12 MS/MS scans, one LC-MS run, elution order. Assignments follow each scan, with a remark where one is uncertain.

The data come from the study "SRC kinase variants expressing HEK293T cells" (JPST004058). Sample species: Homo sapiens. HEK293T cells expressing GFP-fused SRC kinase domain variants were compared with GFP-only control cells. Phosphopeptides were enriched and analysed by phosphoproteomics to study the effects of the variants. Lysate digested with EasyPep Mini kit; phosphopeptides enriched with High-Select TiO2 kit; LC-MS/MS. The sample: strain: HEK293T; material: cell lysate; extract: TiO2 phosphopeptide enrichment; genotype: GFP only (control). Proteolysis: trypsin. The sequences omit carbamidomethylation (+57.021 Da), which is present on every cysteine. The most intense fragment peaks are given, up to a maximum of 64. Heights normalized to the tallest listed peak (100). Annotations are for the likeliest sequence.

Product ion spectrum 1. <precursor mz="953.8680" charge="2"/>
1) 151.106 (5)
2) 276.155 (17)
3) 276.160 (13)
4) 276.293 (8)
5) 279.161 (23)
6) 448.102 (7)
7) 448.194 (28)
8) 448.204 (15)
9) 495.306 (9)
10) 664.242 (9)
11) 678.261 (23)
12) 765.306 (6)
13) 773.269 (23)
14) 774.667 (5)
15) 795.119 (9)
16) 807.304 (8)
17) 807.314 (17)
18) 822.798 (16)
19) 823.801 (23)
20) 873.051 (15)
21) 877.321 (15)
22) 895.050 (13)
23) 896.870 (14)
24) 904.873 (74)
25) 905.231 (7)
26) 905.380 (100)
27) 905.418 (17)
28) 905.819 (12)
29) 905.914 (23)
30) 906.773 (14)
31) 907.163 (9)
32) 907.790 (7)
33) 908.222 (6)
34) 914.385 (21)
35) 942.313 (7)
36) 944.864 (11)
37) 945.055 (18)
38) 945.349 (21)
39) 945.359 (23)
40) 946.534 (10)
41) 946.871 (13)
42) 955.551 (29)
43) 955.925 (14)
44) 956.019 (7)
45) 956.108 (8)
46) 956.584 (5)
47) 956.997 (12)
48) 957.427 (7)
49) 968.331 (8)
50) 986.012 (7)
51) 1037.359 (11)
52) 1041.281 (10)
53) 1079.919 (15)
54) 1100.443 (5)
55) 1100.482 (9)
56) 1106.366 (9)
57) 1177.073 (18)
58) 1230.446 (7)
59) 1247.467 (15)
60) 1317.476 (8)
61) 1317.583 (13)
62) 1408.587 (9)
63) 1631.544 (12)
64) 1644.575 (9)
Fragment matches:
y2	276.155
y4	448.204
b11-17^2+	664.242
y6	678.261
y7	807.304
y14^2+	822.798
precursor-98^2+	904.873
precursor-98^2+ M+1	905.380
precursor-18^2+	944.864
precursor-17^2+	945.349
precursor-18^2+ M+1	945.359
y9	1037.359
b9	1100.443
y10-98	1106.366
y12-98	1317.476
b14	1631.544
y14	1644.575
Possible peptides:
* YVTKPNS[Phospho]DDEDDGDEK | strong
Modified residues: phosphorylation on S7 | Mass error: +3.2 ppm | Protein match: Ubiquitin carboxyl-terminal hydrolase 11 (USP11, P51784) | Order not shown by the fragments: Y1-V2, T3-S7, G13-D14, E15-K16

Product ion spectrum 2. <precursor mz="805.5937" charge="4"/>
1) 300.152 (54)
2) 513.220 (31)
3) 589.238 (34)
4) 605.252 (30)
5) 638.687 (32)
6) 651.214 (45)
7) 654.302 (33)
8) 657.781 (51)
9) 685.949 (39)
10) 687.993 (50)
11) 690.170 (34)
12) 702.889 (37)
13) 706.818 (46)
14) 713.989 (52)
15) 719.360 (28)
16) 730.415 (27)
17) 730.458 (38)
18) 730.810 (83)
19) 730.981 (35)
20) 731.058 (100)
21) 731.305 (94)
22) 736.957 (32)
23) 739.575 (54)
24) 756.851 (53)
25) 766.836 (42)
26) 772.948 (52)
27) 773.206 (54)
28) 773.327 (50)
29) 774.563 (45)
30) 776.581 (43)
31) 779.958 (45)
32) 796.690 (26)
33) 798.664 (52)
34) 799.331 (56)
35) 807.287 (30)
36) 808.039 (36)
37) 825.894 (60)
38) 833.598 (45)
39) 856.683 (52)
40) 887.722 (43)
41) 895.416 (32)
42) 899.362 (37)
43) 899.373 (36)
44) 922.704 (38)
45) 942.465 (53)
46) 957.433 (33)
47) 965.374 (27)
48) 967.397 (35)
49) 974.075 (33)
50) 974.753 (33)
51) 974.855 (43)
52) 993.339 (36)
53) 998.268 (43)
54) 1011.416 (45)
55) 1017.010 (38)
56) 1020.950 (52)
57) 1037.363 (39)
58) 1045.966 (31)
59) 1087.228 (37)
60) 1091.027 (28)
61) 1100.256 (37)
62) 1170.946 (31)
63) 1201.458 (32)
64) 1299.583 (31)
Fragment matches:
b3	300.152
b7	654.302
y19^3+	713.989
y21^3+	798.664
b10-98	895.416
y25^3+	922.704
y27^3+	974.075
y18-17^2+	1011.416
b20^2+	1037.363
Possible peptides:
* VAEPGAEATS[Phospho]STGEES[Phospho]GSEHPPAVPMHNKR | very weak
* VAEPGAEATSS[Phospho]TGEES[Phospho]GSEHPPAVPMHNKR | very weak
* VAEPGAEATSSTGEES[Phospho]GS[Phospho]EHPPAVPMHNKR | very weak
* VAEPGAEATS[Phospho]STGEESGS[Phospho]EHPPAVPMHNKR | very weak
Too few site-determining ions to place the modification firmly.

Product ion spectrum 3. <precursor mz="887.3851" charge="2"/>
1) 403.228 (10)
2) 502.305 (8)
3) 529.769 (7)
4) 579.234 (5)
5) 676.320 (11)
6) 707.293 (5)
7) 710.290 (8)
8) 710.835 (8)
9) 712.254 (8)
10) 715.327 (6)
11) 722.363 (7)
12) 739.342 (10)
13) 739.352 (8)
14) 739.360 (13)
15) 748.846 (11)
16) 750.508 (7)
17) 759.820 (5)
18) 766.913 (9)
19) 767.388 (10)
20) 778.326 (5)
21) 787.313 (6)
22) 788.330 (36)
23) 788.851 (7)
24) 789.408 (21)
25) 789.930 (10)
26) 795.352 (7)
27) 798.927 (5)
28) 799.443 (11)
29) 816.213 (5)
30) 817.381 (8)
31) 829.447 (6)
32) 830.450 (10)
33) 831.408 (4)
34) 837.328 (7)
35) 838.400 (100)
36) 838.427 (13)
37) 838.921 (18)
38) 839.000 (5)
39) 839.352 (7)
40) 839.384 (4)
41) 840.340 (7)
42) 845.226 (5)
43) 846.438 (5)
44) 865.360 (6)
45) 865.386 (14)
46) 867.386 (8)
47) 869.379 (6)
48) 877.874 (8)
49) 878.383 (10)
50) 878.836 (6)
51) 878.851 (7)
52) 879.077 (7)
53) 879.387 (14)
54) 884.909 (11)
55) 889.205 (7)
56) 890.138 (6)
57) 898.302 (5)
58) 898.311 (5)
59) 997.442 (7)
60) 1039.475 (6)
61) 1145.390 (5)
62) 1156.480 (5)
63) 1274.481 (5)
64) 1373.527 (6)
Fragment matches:
y3	403.228
y4	502.305
b5	579.234
y11^2+	676.320
b6	707.293
y12-98^2+	710.835
y13-98^2+	739.342
y12^2+	759.820
b8-98	767.388
b7	778.326
y13^2+	788.330
precursor-98^2+	838.400
b8	865.360
precursor-18^2+	878.383
Possible peptides:
* TPGS[Phospho]RQASPT[Phospho]EVVER | moderate
* TPGS[Phospho]RQAS[Phospho]PTEVVER | very weak
Too few site-determining ions to place the modification firmly.
Protein match: Pumilio homolog 2 (PUM2, Q8TB72)

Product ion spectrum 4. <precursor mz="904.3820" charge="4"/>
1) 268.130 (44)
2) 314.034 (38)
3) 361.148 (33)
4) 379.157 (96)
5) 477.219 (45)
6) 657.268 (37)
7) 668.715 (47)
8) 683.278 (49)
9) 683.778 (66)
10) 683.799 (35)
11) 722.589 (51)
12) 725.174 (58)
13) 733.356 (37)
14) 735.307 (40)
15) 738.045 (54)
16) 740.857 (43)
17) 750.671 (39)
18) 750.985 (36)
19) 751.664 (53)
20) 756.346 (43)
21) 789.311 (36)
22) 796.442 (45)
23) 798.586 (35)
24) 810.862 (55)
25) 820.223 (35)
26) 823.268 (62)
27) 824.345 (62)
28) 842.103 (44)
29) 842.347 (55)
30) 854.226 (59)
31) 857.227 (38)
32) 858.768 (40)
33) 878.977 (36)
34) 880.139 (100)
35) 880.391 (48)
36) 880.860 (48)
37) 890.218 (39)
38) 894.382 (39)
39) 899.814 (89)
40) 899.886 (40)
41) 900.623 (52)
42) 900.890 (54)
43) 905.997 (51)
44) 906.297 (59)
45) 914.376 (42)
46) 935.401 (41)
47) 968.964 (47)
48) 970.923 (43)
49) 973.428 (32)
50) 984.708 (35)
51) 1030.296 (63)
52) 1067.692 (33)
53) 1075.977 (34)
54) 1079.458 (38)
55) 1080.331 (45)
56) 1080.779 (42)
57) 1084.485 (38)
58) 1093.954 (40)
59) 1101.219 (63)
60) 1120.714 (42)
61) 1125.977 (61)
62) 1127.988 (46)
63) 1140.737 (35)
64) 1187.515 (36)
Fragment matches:
b3-18	361.148
b3	379.157
y13^2+	657.268
b12^2+	683.278
b12^2+ M+1	683.778
y22^3+	750.671
b14^2+	789.311
b16^2+	894.382
precursor-18^4+	899.886
y18^2+	914.376
y19^2+	970.923
b9	973.428
y31^3+	1079.458
Possible peptides:
* YSQPATSTHS[Phospho]PQPDPLPCSAVAPS[Phospho]PGSDSHHGGK | very weak
* YSQPATSTHS[Phospho]PQPDPLPCSAVAPSPGSDS[Phospho]HHGGK | very weak
* YSQPATSTHS[Phospho]PQPDPLPCSAVAPSPGS[Phospho]DSHHGGK | very weak
Too few site-determining ions to place the modification firmly.

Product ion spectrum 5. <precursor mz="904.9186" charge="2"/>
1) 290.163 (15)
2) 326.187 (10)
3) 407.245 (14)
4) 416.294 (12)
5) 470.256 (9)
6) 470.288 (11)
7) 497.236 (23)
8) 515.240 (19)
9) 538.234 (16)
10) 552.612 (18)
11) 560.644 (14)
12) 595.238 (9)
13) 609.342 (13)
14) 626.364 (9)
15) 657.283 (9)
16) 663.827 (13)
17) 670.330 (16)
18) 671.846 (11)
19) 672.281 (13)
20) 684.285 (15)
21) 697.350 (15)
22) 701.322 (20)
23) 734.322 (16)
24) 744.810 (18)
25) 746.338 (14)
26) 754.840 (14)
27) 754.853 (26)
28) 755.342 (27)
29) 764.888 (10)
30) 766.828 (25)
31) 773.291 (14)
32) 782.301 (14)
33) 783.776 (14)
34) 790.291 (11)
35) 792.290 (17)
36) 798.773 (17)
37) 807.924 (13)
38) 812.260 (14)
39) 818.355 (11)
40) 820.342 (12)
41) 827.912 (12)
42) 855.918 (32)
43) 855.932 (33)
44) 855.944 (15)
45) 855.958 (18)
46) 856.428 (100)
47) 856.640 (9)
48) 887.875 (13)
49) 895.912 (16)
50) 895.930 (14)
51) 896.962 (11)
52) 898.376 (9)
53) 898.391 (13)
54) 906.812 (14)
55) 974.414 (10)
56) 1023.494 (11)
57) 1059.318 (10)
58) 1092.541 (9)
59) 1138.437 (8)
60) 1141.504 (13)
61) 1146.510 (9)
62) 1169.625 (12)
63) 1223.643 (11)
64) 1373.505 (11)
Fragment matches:
y4	470.256
b5-98	497.236
y5-17	609.342
y5	626.364
y11^2+	671.846
y13^2+	764.888
precursor-98^2+	855.932
precursor-18^2+	895.912
Possible peptides:
* S[Phospho]LGEQDQMTLRPPEK | strong
Modified residues: phosphorylation on S1 | Mass error: +2.8 ppm | Protein match: Nestin (NES, P48681) | Order not shown by the fragments: S1-L2, G3-E4, Q5-L10, P12-K15

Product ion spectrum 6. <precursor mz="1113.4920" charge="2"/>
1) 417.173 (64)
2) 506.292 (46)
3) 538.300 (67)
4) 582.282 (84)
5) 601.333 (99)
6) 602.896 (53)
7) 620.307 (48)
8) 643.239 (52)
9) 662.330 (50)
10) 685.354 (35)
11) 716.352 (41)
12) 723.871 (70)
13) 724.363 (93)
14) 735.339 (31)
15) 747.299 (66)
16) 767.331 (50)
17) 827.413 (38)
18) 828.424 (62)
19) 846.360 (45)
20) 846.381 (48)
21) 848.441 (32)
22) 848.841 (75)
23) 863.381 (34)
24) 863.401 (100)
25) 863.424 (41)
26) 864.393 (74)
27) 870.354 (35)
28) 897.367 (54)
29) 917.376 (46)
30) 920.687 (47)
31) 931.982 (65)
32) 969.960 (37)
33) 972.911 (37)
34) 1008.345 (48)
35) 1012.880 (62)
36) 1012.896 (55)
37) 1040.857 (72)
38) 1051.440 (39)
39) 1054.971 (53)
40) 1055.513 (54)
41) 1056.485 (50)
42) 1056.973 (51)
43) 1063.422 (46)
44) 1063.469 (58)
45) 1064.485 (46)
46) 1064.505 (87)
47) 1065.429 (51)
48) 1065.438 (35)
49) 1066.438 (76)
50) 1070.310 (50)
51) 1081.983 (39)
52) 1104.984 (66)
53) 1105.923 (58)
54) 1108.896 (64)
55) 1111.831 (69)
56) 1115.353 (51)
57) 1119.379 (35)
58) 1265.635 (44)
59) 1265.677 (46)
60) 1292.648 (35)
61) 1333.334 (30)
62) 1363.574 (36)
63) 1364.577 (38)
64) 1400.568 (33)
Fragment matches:
b4	417.173
y5	601.333
b7-17	747.299
y7	827.413
b8-17	846.360
b8	863.401
y9	1051.440
y19^2+	1056.485
precursor-98^2+	1064.505
precursor-17^2+	1104.984
y12-98	1265.635
y12	1363.574
y12 M+1	1364.577
Possible peptides:
* NSSQSLM[Oxidation]VPQSGS[Phospho]PEPESIR | strong
Modified residues: oxidation on M7 and phosphorylation on S13 | Mass error: +1.0 ppm | Protein match: Multiple PDZ domain protein (MPDZ, O75970) | Order not shown by the fragments: S2-Q4, S5-V8, P9-S11, G12-S13, P14-E15, P16-R20

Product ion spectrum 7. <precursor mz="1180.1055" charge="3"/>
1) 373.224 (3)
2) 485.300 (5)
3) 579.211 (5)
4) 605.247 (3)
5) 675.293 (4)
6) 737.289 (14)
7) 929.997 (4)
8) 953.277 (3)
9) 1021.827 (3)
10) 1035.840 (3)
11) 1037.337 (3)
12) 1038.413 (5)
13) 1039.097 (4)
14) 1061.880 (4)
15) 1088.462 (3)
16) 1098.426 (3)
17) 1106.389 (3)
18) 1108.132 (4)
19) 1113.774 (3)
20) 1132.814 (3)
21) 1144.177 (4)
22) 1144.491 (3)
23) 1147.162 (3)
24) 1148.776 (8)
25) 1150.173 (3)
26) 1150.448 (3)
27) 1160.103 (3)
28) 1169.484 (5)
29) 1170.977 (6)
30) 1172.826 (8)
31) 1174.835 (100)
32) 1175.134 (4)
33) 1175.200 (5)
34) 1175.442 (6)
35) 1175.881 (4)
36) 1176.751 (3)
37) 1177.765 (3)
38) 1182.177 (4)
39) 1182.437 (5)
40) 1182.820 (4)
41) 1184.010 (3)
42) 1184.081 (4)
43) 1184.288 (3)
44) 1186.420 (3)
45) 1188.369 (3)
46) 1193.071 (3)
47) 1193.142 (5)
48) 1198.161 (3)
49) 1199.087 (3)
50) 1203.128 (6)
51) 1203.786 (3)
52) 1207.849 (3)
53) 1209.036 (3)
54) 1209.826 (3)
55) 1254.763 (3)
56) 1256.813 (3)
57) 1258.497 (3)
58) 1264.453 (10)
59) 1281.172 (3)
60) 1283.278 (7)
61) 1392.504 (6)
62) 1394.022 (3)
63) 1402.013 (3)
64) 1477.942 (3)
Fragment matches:
y4	579.211
b8	675.293
y6	737.289
y9	1038.413
Possible peptides:
* GPTSSSSAPEEEEEDDS[Phospho]EEEDLADSVGTEDCR | very weak
* GPTSSSSAPEEEEEDDSEEEDLADS[Phospho]VGTEDCR | very weak
* GPTSSSS[Phospho]APEEEEEDDSEEEDLADSVGTEDCR | very weak
* GPTSSS[Phospho]SAPEEEEEDDSEEEDLADSVGTEDCR | very weak
Too few site-determining ions to place the modification firmly.

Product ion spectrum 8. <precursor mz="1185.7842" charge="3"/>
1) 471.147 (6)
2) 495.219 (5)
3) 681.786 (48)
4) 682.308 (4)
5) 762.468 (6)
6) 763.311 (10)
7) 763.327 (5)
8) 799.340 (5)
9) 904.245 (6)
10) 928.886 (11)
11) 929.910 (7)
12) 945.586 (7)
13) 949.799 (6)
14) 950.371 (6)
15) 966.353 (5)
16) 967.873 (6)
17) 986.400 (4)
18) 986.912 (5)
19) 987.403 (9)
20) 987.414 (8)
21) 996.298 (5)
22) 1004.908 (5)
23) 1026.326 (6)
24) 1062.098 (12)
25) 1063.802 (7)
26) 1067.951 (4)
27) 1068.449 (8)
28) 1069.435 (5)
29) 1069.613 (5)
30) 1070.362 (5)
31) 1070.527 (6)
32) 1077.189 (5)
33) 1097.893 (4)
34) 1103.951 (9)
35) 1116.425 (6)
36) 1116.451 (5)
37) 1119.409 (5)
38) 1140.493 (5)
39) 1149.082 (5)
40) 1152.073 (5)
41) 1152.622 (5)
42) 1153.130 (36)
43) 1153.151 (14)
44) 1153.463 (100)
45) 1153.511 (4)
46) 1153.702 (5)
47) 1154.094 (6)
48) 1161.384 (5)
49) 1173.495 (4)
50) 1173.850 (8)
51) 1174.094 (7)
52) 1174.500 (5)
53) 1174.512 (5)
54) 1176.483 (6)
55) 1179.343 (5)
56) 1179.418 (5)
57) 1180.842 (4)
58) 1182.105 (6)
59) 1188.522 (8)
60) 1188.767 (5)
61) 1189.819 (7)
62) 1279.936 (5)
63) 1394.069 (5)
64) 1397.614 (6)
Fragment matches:
internal PYAY	495.219
y12^2+	681.786
y13^2+	763.311
y16^2+	928.886
y17^2+	986.400
Possible peptides:
* [Acetyl]-SYPADDYES[Phospho]EAAYDPYAYPSDYDMHTGDPK | very weak
* [Acetyl]-S[Phospho]YPADDYESEAAYDPYAYPSDYDMHTGDPK | very weak
* [Acetyl]-SYPADDY[Phospho]ESEAAYDPYAYPSDYDMHTGDPK | very weak
* [Acetyl]-SY[Phospho]PADDYESEAAYDPYAYPSDYDMHTGDPK | very weak
Too few site-determining ions to place the modification firmly.

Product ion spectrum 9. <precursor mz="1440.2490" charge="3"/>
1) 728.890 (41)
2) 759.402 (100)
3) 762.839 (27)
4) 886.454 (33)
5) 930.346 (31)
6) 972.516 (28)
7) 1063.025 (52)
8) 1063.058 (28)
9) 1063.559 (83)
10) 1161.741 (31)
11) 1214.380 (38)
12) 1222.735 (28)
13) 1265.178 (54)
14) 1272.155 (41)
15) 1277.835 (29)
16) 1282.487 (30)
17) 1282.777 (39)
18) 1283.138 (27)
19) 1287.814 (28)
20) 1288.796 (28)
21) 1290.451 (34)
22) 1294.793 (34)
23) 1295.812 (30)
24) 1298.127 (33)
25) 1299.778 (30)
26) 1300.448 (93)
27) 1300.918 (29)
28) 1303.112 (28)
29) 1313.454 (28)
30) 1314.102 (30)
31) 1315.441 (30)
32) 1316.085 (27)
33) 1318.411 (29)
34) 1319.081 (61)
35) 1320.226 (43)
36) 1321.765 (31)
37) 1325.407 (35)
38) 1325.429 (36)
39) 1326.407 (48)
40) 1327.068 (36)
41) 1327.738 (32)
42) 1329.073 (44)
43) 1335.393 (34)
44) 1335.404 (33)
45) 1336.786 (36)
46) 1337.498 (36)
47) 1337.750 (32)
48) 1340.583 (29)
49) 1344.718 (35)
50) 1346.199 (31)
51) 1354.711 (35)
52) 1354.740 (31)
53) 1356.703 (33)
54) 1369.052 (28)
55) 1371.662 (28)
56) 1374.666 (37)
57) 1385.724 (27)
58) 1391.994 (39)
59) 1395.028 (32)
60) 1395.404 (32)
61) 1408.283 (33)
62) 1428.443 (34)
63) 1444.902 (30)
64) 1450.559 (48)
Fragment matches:
y7	759.402
b7	930.346
y9	972.516
y20^2+	1063.025
Possible peptides:
* DETEYEYS[Phospho]GS[Phospho]EEEEEEVPEQEGEPSSIVNVPGESTLR | very weak
* DETEY[Phospho]EY[Phospho]SGSEEEEEEVPEQEGEPSSIVNVPGESTLR | very weak
Too few site-determining ions to place the modification firmly.

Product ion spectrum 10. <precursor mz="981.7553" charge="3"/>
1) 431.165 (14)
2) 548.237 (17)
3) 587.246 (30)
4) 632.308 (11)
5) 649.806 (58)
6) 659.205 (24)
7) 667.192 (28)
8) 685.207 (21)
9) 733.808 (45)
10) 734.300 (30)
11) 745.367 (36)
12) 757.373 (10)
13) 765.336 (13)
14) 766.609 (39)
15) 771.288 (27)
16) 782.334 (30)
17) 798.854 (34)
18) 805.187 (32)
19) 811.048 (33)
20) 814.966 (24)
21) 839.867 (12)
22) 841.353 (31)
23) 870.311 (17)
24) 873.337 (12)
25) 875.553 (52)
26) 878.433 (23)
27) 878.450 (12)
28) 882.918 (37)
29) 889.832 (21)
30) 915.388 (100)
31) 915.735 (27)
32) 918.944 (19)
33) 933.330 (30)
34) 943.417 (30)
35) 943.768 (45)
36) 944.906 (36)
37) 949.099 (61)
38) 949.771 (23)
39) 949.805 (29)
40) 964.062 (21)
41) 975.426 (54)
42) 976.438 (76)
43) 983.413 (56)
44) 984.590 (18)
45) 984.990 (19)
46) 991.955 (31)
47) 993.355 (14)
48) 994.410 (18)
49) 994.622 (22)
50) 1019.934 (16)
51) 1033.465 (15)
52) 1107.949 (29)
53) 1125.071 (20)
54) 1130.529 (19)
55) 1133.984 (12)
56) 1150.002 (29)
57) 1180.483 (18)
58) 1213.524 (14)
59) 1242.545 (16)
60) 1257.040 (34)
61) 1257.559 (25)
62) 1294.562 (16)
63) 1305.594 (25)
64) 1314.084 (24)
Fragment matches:
b6-18	667.192
b6	685.207
precursor-98^3+	949.099
y17^2+	975.426
b9	994.410
b11	1180.483
y21^2+	1213.524
y22^2+	1257.040
Possible peptides:
* AEETSS[Phospho]PVIGELWS[Phospho]PDQTAEASHVSR | weak
* AEETSS[Phospho]PVIGELWSPDQTAEAS[Phospho]HVSR | very weak
* AEETSS[Phospho]PVIGELWSPDQT[Phospho]AEASHVSR | very weak
Too few site-determining ions to place the modification firmly.

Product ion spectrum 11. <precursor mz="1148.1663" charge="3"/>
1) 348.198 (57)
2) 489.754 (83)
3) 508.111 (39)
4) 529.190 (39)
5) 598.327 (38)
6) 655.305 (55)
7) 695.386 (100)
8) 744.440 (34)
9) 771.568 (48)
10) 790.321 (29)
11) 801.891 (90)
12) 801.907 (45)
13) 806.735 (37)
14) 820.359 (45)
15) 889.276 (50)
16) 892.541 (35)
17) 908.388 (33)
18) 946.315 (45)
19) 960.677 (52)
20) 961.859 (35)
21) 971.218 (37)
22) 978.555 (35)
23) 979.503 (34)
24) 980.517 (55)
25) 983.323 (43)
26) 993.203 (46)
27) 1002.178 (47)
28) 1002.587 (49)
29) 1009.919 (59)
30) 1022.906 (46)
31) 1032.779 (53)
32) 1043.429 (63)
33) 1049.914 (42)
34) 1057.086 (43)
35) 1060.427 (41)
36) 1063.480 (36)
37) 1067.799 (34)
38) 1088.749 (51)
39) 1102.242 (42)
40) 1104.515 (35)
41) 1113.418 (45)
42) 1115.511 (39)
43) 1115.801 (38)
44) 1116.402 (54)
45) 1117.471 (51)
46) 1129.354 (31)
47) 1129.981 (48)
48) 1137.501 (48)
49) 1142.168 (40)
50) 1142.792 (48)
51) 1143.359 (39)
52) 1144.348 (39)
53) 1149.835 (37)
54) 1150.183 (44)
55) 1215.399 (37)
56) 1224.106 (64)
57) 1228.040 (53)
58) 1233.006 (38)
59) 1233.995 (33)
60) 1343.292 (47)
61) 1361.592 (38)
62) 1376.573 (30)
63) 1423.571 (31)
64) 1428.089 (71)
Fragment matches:
y7^2+	348.198
y10^2+	489.754
b5	529.190
y6	598.327
y13^2+	655.305
y7	695.386
y16^2+	801.891
precursor-98^3+	1115.511
precursor-18^3+	1142.168
Possible peptides:
* DPDSNPYS[Phospho]LLDTSEPEPPVDSEPGEPPPASAR | very weak
* DPDSNPY[Phospho]SLLDTSEPEPPVDSEPGEPPPASAR | very weak
* DPDSNPYSLLDTS[Phospho]EPEPPVDSEPGEPPPASAR | very weak
Too few site-determining ions to place the modification firmly.

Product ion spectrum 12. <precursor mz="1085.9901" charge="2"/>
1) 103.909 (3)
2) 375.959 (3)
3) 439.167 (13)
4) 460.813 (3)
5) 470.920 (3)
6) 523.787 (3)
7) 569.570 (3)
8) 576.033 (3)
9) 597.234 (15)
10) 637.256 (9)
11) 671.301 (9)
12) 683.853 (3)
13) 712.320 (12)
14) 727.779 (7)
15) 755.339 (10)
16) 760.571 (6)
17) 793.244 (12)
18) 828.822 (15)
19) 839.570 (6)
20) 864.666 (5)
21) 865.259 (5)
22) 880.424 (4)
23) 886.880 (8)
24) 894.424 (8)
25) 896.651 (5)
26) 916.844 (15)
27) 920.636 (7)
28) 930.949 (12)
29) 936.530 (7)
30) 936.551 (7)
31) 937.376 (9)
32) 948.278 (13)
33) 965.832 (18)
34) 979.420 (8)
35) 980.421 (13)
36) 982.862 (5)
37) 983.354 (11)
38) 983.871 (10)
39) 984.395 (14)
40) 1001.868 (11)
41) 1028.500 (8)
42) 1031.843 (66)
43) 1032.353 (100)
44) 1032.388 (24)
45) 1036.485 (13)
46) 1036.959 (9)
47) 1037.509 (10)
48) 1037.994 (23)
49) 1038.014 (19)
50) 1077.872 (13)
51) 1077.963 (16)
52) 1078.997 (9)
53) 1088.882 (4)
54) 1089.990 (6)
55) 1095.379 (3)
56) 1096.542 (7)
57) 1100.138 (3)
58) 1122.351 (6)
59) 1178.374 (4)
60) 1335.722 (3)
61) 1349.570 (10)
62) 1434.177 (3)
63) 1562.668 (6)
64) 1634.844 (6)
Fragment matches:
y3	439.167
y5	597.234
y15^2+	886.880
b9	936.530
y9	1122.351
Possible peptides:
* LTPSPDIIVLS[Phospho]DNEASS[Phospho]PR | moderate